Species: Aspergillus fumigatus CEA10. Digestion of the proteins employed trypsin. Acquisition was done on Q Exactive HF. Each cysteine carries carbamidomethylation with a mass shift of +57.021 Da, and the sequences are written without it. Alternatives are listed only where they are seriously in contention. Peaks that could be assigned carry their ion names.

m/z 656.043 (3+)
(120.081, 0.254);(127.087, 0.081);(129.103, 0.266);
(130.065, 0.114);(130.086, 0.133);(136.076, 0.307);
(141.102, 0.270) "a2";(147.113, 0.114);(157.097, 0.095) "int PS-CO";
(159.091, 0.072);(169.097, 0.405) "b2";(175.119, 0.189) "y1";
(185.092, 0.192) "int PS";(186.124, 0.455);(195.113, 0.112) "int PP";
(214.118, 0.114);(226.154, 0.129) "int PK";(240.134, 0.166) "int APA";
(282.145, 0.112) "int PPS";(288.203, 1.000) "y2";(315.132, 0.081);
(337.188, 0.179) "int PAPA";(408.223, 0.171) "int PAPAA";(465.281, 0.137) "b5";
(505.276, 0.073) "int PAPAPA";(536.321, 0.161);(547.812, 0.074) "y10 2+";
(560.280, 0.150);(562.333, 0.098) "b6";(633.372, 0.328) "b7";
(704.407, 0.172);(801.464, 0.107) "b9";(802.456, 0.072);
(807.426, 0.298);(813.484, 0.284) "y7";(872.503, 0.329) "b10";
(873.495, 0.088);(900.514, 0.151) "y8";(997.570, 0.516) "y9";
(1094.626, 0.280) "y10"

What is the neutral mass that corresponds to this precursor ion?
Subtract 1.00728 from the m/z and multiply the result by 3: 1965.107 Da.

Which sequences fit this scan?
APKPAPAPAAPPSPSLIDLR (confidence 99%)

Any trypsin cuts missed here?
Zero.

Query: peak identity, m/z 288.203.
m/z 288.203 = y2; the last 2 residues (LR), charge 1+.